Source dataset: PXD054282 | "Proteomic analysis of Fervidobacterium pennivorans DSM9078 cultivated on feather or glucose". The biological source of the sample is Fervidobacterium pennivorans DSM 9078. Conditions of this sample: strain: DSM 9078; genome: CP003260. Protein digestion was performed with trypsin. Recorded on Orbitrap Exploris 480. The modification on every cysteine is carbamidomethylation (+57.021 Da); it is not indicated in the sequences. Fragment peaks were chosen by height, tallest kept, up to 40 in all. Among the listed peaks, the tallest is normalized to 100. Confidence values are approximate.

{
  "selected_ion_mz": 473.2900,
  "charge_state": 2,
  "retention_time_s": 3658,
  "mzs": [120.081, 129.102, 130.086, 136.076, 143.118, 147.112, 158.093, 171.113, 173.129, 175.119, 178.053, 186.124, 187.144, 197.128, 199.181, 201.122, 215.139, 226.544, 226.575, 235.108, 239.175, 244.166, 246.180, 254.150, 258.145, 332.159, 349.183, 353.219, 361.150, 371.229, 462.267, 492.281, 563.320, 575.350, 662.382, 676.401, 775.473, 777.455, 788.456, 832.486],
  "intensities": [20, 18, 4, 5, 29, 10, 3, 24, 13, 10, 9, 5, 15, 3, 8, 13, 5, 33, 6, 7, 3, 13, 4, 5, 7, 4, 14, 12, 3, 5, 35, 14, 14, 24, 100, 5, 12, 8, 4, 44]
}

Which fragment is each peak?
143.118 = a2 | 158.093 = y1-17 | 171.113 = b2 | 173.129 = internal-IS-28 | 175.119 = y1 | 201.122 = internal-IS | 258.145 = internal-GIS | 332.159 = y3-17 | 349.183 = y3 | 353.219 = b4-18 | 371.229 = b4 | 462.267 = y4 | 575.350 = y5 | 662.382 = y6 | 775.473 = y7 | 832.486 = y8

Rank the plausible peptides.
LGISIISSR
Estimated probability: 99%
Likely also present: GLTLAPTFK, charge 2, m/z 474.28; its peaks: 147.112 = y1 | 492.281 = y4 | 563.320 = y5 | 676.401 = y6 | 777.455 = y7